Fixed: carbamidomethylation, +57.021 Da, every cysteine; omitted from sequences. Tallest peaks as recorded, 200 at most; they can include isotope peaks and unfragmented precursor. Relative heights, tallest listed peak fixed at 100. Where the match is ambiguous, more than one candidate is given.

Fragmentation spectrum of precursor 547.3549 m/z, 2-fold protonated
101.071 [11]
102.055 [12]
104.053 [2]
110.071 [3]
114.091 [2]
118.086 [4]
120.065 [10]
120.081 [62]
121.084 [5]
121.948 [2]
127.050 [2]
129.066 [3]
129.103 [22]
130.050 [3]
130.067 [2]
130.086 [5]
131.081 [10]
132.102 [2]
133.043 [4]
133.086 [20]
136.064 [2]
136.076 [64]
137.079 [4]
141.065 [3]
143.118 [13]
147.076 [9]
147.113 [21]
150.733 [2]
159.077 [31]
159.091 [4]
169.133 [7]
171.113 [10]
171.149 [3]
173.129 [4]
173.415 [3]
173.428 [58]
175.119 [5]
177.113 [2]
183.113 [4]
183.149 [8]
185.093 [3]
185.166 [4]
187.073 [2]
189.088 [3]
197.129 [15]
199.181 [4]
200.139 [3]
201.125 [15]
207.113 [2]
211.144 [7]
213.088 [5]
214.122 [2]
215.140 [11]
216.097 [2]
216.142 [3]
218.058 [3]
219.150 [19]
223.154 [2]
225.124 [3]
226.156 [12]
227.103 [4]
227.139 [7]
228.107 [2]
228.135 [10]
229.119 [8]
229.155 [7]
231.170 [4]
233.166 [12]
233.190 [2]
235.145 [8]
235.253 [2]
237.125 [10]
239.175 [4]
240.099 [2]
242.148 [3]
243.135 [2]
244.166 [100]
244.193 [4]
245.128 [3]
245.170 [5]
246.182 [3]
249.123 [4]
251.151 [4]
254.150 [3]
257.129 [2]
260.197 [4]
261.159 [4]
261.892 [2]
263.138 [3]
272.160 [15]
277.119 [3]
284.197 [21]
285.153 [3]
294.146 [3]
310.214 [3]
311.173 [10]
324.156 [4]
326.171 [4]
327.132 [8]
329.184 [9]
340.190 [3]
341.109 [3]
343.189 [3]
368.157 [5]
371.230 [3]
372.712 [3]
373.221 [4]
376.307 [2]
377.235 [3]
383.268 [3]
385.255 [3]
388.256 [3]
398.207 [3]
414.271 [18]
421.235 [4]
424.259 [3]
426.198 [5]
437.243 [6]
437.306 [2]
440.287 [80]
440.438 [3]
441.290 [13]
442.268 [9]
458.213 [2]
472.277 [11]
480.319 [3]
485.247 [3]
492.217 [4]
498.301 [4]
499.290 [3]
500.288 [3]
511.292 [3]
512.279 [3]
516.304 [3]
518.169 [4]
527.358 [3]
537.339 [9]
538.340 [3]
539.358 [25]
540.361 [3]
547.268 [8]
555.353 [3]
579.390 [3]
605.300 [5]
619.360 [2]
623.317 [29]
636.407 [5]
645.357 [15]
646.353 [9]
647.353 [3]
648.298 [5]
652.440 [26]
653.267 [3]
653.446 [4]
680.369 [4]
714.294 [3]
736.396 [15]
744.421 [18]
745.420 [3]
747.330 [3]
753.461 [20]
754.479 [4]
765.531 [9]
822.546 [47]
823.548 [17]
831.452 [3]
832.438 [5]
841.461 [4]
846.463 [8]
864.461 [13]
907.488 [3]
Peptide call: TGLGLLVPVPK
How sure: 0.99
Modifications: none
Calculated monoisotopic mass: 1092.6907 Da
Mass error: +4.2 ppm
Share of listed intensity explained: 39%
Bond coverage: 8 of 10
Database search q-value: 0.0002
Measured neutral mass: 1092.695 Da
Labelled peaks:
mz,ion
147.11,y1+
244.17,y2+
440.29,y4+
539.36,y5+
652.44,y6+
765.53,y7+
383.27,y7++
822.55,y8+
159.08,b2+
272.16,b3+
329.18,b4+
442.27,b5+
555.35,b6+
129.10,y1-H2O+
130.09,y1-NH3+
226.16,y2-H2O+
227.14,y2-NH3+
141.07,b2-H2O+
254.15,b3-H2O+
311.17,b4-H2O+
424.26,b5-H2O+
537.34,b6-H2O+
636.41,b7-H2O+
131.08,a2+
414.27,a5+
527.36,a6+
228.14,internal GLG
284.20,internal LGL
310.21,internal LVP
245.17,y2+ iso1
441.29,y4+ iso1
538.34,b6-H2O+ iso1
540.36,y5+ iso1
653.45,y6+ iso1
823.55,y8+ iso1

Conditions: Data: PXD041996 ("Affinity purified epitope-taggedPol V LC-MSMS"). In terms of species, the sample is from Arabidopsis thaliana. Conditions of this sample: strain: T87 cell line; material: cultured cells; genotype: stably expressing 3xFLAG-10xHis-NRPE1 and GFP; extract: anti-FLAG affinity purified Pol V complex; medium: JPL3 medium. Digestion enzyme: trypsin. These are HCD spectra acquired on Q Exactive.